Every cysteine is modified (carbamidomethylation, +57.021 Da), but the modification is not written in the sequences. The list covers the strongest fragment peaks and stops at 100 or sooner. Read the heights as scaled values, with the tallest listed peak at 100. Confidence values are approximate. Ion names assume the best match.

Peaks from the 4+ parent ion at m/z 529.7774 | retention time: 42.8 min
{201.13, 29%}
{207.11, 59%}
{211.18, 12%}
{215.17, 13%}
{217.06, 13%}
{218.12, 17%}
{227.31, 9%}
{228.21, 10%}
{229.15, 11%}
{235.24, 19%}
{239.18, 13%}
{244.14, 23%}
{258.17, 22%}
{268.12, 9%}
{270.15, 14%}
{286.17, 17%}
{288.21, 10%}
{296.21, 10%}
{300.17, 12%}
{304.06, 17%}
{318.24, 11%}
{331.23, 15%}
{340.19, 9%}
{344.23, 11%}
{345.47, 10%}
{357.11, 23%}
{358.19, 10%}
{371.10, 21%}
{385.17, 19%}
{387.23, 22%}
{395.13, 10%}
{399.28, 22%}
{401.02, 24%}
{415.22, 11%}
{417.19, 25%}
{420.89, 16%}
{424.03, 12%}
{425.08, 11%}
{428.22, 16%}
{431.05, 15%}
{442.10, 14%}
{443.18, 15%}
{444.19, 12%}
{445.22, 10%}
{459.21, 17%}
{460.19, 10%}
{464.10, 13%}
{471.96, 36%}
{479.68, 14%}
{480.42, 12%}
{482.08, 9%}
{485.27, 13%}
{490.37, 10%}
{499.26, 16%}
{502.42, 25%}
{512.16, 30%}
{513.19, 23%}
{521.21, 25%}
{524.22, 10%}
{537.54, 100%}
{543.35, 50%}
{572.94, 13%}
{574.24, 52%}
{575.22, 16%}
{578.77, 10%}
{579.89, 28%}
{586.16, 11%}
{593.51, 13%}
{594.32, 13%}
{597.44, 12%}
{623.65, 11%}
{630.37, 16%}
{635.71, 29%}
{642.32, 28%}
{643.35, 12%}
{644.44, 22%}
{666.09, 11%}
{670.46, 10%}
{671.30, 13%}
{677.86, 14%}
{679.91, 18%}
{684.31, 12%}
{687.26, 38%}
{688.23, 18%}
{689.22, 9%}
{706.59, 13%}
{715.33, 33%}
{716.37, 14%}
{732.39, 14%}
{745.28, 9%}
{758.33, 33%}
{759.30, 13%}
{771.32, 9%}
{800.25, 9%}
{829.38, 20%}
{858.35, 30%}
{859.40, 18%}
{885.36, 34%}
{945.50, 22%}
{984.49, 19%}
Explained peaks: {"y2+ +AK": 218.12, "y3+ +L": 331.23, "y5+ +NE": 574.24, "y6+ +I": 687.26, "y7+ +A": 758.33, "y8+ +A": 829.38, "y11++ +DIT": 579.89, "b2+ +RI": 270.15, "b3+ +D": 385.17, "b4+ +N": 499.26, "b5+ +S": 586.16, "b9++": 537.54, "b11++ +IT": 644.44, "b12++ +A": 679.91, "a3+": 357.11, "b6+ or b13++": 715.33, "y5+ isotope": 575.22, "y6+ isotope": 688.23, "y7+ isotope": 759.30}
Candidate sequences:
- RIDNSEKDDITAAINELAK, firm
Monoisotopic mass: 2115.0808 Da
Precursor mass error: -0.1 ppm
Matched intensity: 28%
Cleavages seen: 12 of 18
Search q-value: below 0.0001
Protein match: Spore germination protein GerM (gerM, P39072)
Organism: Bacillus subtilis
Order not fixed by the main ion series: R1-I2, E6-D8, I10-T11, N15-E16, A18-K19

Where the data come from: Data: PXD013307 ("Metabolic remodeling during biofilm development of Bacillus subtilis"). Origin (species): Bacillus subtilis subsp. subtilis NCIB 3610 = ATCC 6051 = DSM 10. Sample details: strain: NCIB 3610; material: pellicle biofilm cells; time: 28 h. Digestion: trypsin. Fragmentation mode: HCD. Low-resolution MS/MS; allow 0.5 m/z on fragment masses.